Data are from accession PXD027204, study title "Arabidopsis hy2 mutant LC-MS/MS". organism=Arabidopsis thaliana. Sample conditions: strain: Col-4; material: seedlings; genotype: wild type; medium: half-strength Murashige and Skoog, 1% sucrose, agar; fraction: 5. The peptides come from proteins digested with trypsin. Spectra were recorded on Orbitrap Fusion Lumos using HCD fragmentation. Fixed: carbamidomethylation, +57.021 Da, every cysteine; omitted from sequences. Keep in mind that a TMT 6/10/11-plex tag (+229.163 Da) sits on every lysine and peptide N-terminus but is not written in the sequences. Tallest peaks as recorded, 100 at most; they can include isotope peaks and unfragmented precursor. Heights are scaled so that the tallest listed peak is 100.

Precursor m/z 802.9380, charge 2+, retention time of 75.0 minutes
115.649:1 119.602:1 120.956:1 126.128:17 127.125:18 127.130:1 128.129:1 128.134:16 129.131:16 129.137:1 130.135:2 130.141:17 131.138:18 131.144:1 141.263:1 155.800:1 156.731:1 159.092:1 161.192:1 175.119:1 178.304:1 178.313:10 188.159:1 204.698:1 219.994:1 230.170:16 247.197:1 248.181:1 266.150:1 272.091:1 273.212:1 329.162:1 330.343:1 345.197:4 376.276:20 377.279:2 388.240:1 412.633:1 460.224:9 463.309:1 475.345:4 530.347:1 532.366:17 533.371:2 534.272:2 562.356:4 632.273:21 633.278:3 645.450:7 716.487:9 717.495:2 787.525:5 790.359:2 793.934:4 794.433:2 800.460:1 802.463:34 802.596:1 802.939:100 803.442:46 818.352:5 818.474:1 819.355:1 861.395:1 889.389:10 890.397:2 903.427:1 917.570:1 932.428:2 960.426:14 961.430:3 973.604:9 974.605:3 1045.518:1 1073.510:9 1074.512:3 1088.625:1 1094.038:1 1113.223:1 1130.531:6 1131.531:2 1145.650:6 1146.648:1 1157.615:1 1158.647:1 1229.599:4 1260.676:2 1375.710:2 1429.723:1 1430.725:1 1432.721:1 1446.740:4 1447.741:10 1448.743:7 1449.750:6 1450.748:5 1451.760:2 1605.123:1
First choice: DDGDWAAIGVK, probability 99%
Modifications: only the fixed ones
Monoisotopic mass: 1603.8612 Da
Matched intensity: 80%
Bond coverage: 10 of 10
Stretches of unproven order: none
Fragment matches: 376.28 y1+ +K | 475.35 y2+ +V | 532.37 y3+ +G | 645.45 y4+ +I | 716.49 y5+ +A | 787.53 y6+ +A | 973.60 y7+ +W | 1088.63 y8+ +D | 1145.65 y9+ +G | 1260.68 y10+ +D | 345.20 b1+ +D | 460.22 b2+ +D | 632.27 b4+ +GD | 818.35 b5+ +W | 889.39 b6+ +A | 960.43 b7+ +A | 1073.51 b8+ +I | 1130.53 b9+ +G | 1229.60 b10+ +V | 790.36 a5+ | 861.40 a6+ | 932.43 a7+ | 1045.52 a8+ | 793.93 parent-H2O++ | 802.94 parent++ | 329.16 int WAA | 159.09 W immonium | 230.17 cleaved tag | 126.13 reporter ion | 127.13 reporter ion | 127.13 reporter ion | 128.13 reporter ion | 128.13 reporter ion | 129.13 reporter ion | 129.14 reporter ion | 130.14 reporter ion | 130.14 reporter ion | 131.14 reporter ion | 131.14 reporter ion | 377.28 y1+ isotope | 533.37 y3+ isotope | 633.28 b4+ isotope | 717.50 y5+ isotope | 794.43 parent-H2O++ isotope | 803.44 parent++ isotope | 819.36 b5+ isotope | 890.40 b6+ isotope | 961.43 b7+ isotope | 974.61 y7+ isotope | 1074.51 b8+ isotope | 1131.53 b9+ isotope | 1146.65 y9+ isotope